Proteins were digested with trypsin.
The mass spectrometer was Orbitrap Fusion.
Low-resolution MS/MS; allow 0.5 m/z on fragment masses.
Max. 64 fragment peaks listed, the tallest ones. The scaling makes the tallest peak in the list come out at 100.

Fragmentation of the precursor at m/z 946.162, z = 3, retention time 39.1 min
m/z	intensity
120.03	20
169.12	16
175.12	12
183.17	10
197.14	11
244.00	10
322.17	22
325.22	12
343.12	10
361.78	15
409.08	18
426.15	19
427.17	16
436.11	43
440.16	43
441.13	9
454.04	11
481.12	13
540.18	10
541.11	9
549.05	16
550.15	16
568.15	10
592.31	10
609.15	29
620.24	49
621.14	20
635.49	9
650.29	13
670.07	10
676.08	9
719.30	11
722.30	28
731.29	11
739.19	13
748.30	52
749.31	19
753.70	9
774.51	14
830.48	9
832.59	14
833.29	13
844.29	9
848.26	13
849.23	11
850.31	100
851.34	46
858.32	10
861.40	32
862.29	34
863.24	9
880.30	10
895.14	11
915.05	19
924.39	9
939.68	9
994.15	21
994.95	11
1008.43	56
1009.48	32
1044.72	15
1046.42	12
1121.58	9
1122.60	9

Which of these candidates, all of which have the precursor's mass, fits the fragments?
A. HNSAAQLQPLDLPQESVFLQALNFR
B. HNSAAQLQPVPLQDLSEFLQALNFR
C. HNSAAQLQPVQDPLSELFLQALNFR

HNSAAQLQPVQDPLSELFLQALNFR (C). Matches (b and y ions) = 18 for A, 18 for B and 21 for C.

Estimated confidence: very strong, 99%
What each peak is: [(850.31, "b8"), (1008.43, "y8"), (748.30, "y6"), (620.24, "y5"), (851.34, "b8 iso1"), (436.11, "y3"), (861.40, "y7"), (1009.48, "y8 iso1"), (609.15, "b6"), (722.30, "b7"), (322.17, "y2"), (994.15, "y17++"), (621.14, "y5 iso1"), (120.03, "imm(F)"), (915.05, "b17++"), (749.31, "y6 iso1"), (361.78, "b7++"), (774.51, "y13++"), (833.29, "b8-NH3"), (481.12, "b5"), (1046.42, "b10"), (175.12, "y1"), (731.29, "y6-NH3"), (858.32, "b16++"), (1121.58, "y9")]